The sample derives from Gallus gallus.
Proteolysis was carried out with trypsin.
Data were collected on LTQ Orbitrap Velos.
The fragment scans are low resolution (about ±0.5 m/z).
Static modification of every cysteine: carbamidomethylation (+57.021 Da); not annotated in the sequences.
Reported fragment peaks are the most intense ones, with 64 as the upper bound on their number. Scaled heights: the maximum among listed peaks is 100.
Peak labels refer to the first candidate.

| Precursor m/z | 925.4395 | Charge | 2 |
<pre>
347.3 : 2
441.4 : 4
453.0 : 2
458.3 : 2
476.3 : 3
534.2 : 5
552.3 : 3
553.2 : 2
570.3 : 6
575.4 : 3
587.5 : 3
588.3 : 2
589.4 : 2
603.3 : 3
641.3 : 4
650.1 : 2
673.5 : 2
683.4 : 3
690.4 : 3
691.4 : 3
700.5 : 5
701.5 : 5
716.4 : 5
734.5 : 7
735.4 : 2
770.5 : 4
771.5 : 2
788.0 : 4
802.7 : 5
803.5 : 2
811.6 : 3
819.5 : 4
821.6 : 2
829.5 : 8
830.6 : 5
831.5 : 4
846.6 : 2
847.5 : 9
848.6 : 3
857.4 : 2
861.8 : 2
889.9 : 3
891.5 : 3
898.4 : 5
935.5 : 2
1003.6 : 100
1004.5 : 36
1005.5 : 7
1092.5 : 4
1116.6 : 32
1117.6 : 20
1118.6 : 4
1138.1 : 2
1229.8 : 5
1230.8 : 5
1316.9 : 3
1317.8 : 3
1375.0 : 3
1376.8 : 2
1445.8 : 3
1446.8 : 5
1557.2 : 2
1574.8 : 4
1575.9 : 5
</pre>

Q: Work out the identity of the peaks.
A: 347.3 y3+ +AEK, 476.3 y4+ +E, 575.4 y5+ +V, 690.4 y6+ +D, 1003.6 y9+ +SPE, 1116.6 y10+ +L, 1229.8 y11+ +L, 1316.9 y12+ +S, 1445.8 y13+ +E, 534.2 b4+, 734.5 b6+ +SL, 847.5 b7+ +L, 458.3 y4-H2O+, 603.3 b5-H2O+, 716.4 b6-H2O+, 829.5 b7-H2O+, 735.4 b6+ M+1, 848.6 b7+ M+1, 1004.5 y9+ M+1, 1117.6 y10+ M+1, 1230.8 y11+ M+1, 1317.8 y12+ M+1

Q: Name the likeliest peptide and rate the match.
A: FQEESLLSPEDVEAEK (confidence 99%)

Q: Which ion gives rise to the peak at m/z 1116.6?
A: That peak, m/z 1116.6, is y10+: the last 10 residues (LSPEDVEAEK), charge 1+.

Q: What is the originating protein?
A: Sperm associated antigen 17 (SPAG17, A0A8V0ZU97), residues 280 to 295.

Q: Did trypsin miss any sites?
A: There are none.